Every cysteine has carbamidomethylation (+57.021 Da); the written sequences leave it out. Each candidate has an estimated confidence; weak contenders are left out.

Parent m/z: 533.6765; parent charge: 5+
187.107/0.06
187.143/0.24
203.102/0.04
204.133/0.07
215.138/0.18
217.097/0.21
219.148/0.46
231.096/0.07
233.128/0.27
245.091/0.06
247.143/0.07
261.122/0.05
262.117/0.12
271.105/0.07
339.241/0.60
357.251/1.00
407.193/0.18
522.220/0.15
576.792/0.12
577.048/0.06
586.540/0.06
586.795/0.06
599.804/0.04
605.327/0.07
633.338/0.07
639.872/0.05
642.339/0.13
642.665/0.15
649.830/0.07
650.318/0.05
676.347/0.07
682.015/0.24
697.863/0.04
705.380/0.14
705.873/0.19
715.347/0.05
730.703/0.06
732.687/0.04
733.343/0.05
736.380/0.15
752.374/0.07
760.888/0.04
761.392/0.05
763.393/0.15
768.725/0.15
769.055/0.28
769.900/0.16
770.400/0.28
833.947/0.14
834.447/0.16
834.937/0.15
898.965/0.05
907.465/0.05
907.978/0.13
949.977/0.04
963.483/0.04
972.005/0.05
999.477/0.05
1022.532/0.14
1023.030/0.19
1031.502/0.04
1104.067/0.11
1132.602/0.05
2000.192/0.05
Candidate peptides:
1) VFNPYTEFKEFSRKQIKDMEK, 0.99
Modified residues: none
Chemical formula: C122H186N30O35S
Monoisotopic mass: 2663.3418 Da
Error: +1.6 ppm
Matched intensity: 41%
Bonds covered: 13 of 20
Neutral mass: 2663.346 Da
Assigned peaks: {"y3": 407.19, "y4": 522.22, "y5": 650.32, "y6": 763.39, "y11++": 705.38, "y12++": 769.90, "y13++": 833.95, "y14+++": 605.33, "y15++": 972.01, "y16++": 1022.53, "y16+++": 682.02, "y17++": 1104.07, "y17+++": 736.38, "y18+++": 768.73, "b2": 247.14, "y12-H2O++": 760.89, "y12-NH3++": 761.39, "y14-NH3++": 898.97, "y15-NH3++": 963.48, "a2": 219.15, "y18+++ M+1": 769.06, "y12++ M+1": 770.40, "y13++ M+1": 834.45, "y16++ M+1": 1023.03}

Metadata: Species: Homo sapiens. Recorded for this sample: material: urine; method: MStern blot, Q Exactive, 75 min gradient, DDA. The sample was digested using trypsin. Fragment ions were generated by HCD.